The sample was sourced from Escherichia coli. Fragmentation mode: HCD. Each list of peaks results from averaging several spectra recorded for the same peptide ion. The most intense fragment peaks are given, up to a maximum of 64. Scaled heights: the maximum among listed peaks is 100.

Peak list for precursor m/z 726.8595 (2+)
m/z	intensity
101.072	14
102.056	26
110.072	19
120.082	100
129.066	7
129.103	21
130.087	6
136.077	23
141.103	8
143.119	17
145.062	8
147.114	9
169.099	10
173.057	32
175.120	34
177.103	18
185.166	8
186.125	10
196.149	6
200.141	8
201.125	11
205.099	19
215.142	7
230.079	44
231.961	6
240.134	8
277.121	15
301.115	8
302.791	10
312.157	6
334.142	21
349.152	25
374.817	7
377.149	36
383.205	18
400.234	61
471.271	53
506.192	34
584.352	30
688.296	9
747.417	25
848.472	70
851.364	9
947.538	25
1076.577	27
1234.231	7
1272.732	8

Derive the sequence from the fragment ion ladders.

The 2+ precursor at m/z 726.8595 corresponds to a neutral mass of 1451.704 Da.

y series | from C-terminus | start H2O + H+ (19.018):
y1 175.120: +156.102 = R
y3 400.234: +225.114 = maybe P + Q; order not shown
y4 471.271: +71.037 = A
y5 584.352: +113.081 = L/I
y6 747.417: +163.065 = Y
y7 848.472: +101.055 = T
y8 947.538: +99.066 = V
y9 1076.577: +129.039 = E
Difference between MH+ and the last y ion: 376.13 = residues left unassigned

b fragments, read from the N-terminus, starting with one proton (1.007):
b 173.057: +172.050 = maybe D + G; order not shown
b 230.079: +57.022 = G
b 377.149: +147.070 = F
b 506.192: +129.043 = E

So far the sequence reads [gap 172.050]GFEVTYLA[gap 225.114]R, with masses in place of the unread parts. L = Leu or Ile.

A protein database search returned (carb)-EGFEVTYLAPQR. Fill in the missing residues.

(carb)-E accounts for the 172.050 gap (calc. 172.048).
PQ accounts for the 225.114 gap (calc. 225.111).
The peptide's calculated mass is 1451.704 Da.

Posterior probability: 99%
Peak assignments: y1+ at 175.120; y3+ at 400.234; y4+ at 471.271; y5+ at 584.352; y6+ at 747.417; y7+ at 848.472; y8+ at 947.538; y9+ at 1076.577; b1+ at 173.057; b2+ at 230.079; b3+ at 377.149; b4+ at 506.192; y3-NH3+ at 383.205; b6-H2O+ at 688.296; b7-H2O+ at 851.364; a1+ at 145.062; a3+ at 349.152; int AP-CO at 141.103; int AP at 169.099; int GF-CO at 177.103; int VT at 201.125; int GF at 205.099; int FE at 277.121; int GFE at 334.142; immonium Q at 101.072; immonium E at 102.056; immonium F at 120.082; immonium Y at 136.077